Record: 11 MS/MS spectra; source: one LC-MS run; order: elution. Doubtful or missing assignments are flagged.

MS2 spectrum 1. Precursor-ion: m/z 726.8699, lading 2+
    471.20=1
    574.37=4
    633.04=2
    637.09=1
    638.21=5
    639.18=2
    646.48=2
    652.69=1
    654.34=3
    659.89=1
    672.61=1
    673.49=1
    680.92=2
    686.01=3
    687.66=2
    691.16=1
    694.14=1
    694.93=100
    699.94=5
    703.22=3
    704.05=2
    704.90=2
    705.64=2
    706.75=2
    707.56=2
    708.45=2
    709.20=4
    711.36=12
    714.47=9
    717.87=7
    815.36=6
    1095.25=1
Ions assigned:
y5: 638.21
b5: 815.36
precursor-H2O(2+): 717.87
y5 iso1: 639.18
Call: [TMT6plex]-QLTQDM[Oxidation]STQR (confidence 90%)
Mass error: +0.8 ppm | Bond coverage: 1 of 9 | Precursor neutral mass: 1451.725 Da | Order not fixed by the main ion series: Q1-D5, M6-R10

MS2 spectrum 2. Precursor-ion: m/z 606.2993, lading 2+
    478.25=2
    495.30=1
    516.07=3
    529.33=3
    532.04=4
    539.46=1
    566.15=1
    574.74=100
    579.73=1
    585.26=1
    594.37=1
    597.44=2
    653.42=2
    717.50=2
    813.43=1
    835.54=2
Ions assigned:
b4: 717.50
Call: [TMT6plex]-M[Oxidation]QLVC[Carbamidomethyl]C[Carbamidomethyl]R (confidence 90%)
Mass error: +1.4 ppm | Bond coverage: 1 of 6 | Precursor neutral mass: 1210.584 Da | Order not fixed by the main ion series: M1-V4, C5-R7

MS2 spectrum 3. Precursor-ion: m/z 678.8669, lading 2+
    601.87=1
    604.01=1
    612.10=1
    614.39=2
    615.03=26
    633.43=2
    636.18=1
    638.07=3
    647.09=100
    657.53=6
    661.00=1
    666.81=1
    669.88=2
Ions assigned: no ion series assigned
Call: [TMT6plex]-LM[Oxidation]M[Oxidation]EQSK[TMT6plex] (confidence 60%) / something unlisted (confidence 40%)
Precursor neutral mass: 1355.719 Da

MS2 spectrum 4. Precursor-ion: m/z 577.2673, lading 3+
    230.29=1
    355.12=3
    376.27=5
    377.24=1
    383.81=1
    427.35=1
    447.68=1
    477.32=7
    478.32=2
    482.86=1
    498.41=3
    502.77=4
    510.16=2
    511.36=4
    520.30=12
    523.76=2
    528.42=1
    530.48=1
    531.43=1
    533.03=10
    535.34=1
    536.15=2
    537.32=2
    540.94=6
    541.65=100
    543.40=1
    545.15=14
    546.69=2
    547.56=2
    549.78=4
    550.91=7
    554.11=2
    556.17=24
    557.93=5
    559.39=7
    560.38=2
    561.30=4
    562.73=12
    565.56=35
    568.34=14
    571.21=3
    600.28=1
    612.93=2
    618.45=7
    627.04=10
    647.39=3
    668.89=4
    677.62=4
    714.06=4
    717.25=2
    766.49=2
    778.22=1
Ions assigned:
y5: 618.45
Call: [TMT6plex]-GM[Oxidation]TC[Carbamidomethyl]ASC[Carbamidomethyl]VSNIER (confidence 90%)
Mass error: +0.3 ppm | Bond coverage: 1 of 12 | Precursor neutral mass: 1728.780 Da | Order not fixed by the main ion series: G1-V8, S9-R13

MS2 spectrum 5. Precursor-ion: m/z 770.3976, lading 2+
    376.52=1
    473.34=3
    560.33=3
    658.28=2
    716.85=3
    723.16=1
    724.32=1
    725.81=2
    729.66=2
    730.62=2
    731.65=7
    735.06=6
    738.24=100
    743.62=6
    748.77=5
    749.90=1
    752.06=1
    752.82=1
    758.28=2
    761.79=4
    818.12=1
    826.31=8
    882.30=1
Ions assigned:
b4: 658.28
Call: [TMT6plex]-AQNDVM[Oxidation]EMK[TMT6plex] (confidence 35%) / [TMT6plex]-AQNDVMEM[Oxidation]K[TMT6plex] (confidence 20%) / [TMT6plex]-PDTDFGGNMK[TMT6plex] (confidence 20%) / something unlisted (confidence 25%)
Precursor neutral mass: 1538.781 Da

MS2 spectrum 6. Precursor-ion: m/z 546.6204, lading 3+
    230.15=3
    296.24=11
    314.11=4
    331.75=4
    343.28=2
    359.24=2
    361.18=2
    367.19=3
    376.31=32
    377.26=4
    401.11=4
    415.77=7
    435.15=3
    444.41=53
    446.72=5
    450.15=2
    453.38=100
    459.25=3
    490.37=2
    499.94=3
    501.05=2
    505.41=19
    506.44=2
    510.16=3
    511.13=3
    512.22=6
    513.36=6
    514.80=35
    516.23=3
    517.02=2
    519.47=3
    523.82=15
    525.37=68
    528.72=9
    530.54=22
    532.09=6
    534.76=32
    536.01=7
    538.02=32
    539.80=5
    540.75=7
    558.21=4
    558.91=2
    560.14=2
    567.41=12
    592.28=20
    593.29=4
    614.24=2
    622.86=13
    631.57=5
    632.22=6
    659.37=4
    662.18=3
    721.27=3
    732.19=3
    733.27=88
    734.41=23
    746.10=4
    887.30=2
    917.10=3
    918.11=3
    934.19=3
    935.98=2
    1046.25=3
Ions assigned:
y1: 376.31
y2: 505.41
y3: 592.28
y4: 721.27
y6(2+): 453.38
b1: 343.28
b2: 490.37
b4: 662.18
b5: 733.27
b8(2+): 523.82
b9(2+): 567.41
y6-H2O(2+): 444.41
b8-H2O(2+): 514.80
b10-H2O(2+): 622.86
y1 iso1: 377.26
y2 iso1: 506.44
y3 iso1: 593.29
b5 iso1: 734.41
Call: [TMT6plex]-LM[Oxidation]DGAPSESEK[TMT6plex] (confidence 99%)
Mass error: +0.6 ppm | Bond coverage: 8 of 10 | Precursor neutral mass: 1636.839 Da | Order not fixed by the main ion series: D3-G4, P6-S7

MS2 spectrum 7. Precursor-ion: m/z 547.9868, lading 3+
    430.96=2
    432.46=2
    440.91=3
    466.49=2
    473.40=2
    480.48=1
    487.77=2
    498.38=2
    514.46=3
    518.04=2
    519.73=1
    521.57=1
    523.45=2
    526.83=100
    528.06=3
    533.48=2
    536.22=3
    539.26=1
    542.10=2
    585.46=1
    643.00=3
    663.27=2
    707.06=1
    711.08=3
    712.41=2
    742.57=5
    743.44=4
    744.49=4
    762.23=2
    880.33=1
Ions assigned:
y2: 536.22
Call: [TMT6plex]-K[TMT6plex]LC[Carbamidomethyl]VM[Oxidation]C[Carbamidomethyl]K[TMT6plex] (confidence 90%)
Mass error: +0.1 ppm | Bond coverage: 1 of 6 | Precursor neutral mass: 1640.939 Da | Order not fixed by the main ion series: K1-M5, C6-K7

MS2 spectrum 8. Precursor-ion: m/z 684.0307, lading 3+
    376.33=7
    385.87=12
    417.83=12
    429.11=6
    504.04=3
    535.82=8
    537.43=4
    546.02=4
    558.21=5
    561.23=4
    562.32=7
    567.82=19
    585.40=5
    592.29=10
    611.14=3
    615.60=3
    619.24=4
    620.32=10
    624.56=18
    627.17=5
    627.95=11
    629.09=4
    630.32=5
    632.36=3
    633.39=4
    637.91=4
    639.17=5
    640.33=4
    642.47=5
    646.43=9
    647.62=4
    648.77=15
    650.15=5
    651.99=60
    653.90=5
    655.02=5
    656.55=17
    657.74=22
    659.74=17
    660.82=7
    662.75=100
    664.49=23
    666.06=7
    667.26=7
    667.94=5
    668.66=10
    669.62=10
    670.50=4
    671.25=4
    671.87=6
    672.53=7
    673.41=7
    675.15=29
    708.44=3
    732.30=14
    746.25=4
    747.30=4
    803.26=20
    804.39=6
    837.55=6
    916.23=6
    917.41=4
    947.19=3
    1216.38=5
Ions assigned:
y4: 562.32
y5: 675.15
y6: 732.30
y7: 803.26
y8: 916.23
y11: 1216.38
b5(2+): 417.83
b8(2+): 567.82
b9(2+): 624.56
b10(2+): 659.74
y12-NH3(2+) or y12-H2O(2+): 657.74
y7 iso1: 804.39
y8 iso1: 917.41
Call: [TMT6plex]-RSVM[Oxidation]DATQIAGLNC[Carbamidomethyl]LR (confidence 99%)
Mass error: +2.0 ppm | Bond coverage: 6 of 15 | Precursor neutral mass: 2049.070 Da | Order not fixed by the main ion series: R1-D5, A6-Q8, N13-R16

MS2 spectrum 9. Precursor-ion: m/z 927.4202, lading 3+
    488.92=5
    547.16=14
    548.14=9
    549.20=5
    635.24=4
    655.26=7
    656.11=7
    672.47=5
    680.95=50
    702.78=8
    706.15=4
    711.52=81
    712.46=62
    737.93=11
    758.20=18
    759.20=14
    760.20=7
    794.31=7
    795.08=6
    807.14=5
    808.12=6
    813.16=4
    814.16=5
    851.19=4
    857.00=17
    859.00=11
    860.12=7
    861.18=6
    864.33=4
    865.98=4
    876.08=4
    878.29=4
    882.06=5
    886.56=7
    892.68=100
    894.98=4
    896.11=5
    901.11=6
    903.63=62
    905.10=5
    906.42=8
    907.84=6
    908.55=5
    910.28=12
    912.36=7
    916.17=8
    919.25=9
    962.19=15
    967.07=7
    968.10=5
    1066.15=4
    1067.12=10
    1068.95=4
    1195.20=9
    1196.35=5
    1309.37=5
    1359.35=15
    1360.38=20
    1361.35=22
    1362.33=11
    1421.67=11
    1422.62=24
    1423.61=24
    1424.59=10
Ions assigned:
y4: 547.16
y6: 758.20
y11: 1359.35
b4: 635.24
b5: 706.15
b11: 1421.67
b11(2+): 711.52
Call: [TMT6plex]-NSGFATC[Carbamidomethyl]VQNLPDQC[Carbamidomethyl]TPNPC[Carbamidomethyl]DR (confidence 90%)
Mass error: +2.6 ppm | Bond coverage: 5 of 21 | Precursor neutral mass: 2779.239 Da | Order not fixed by the main ion series: N1-F4, T6-L11, P12-T16, P17-N18, P19-R22

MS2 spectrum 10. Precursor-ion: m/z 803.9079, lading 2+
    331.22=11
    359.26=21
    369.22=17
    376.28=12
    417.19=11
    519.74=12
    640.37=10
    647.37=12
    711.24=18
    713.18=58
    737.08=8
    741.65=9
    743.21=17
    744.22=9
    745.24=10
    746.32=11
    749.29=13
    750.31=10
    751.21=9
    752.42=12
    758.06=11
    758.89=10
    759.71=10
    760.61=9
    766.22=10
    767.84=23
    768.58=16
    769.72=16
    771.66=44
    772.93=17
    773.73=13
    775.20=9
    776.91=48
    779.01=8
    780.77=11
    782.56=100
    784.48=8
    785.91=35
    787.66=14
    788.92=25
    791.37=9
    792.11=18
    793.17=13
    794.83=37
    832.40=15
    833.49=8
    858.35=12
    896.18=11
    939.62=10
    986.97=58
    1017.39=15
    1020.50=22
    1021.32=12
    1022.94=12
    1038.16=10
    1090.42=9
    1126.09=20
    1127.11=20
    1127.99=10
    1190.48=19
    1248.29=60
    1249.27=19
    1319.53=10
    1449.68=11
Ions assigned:
y3: 417.19
y6: 749.29
y7: 896.18
y9(2+): 519.74
y11: 1248.29
b1: 359.26
b4: 640.37
b5: 711.24
b6: 858.35
b9: 1190.48
b10: 1319.53
a1: 331.22
precursor-H2O(2+): 794.83
y11 iso1: 1249.27
Call: [TMT6plex]-EPLAAFC[Carbamidomethyl]GDELR (confidence 99%)
Mass error: -0.7 ppm | Bond coverage: 7 of 11 | Precursor neutral mass: 1605.801 Da | Order not fixed by the main ion series: P2-L3, C7-D9, L11-R12

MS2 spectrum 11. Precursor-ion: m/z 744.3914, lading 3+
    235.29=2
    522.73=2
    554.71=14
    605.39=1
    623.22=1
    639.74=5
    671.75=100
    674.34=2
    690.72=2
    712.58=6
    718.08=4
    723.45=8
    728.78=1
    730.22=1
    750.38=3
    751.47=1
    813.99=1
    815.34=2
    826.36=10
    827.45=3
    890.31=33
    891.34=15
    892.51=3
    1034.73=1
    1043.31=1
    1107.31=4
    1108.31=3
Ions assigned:
y4: 750.38
y7: 1107.31
y7(2+): 554.71
y9(2+): 671.75
b6: 890.31
y4 iso1: 751.47
b6 iso1: 891.34
y7 iso1: 1108.31
Call: [TMT6plex]-M[Oxidation]LDGLDPHPM[Oxidation]LPNYK[TMT6plex] (confidence 90%)
Mass error: -0.4 ppm | Bond coverage: 3 of 14 | Precursor neutral mass: 2230.152 Da | Order not fixed by the main ion series: M1-D6, P7-H8, P9-L11, P12-K15

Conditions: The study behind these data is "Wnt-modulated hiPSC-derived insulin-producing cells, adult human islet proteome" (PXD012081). Organism of origin: Homo sapiens. Sample conditions: run type: fraction series; material: hiPSC-derived pancreatic endocrine cells and adult pancreatic islets (mixed in TMT pool); extract: basic pH reversed-phase peptide fraction. Proteins were subjected to digestion with trypsin. Mass spectrometer Orbitrap Fusion, fragmentation CID. MS2 resolution: low (0.5 m/z tolerance).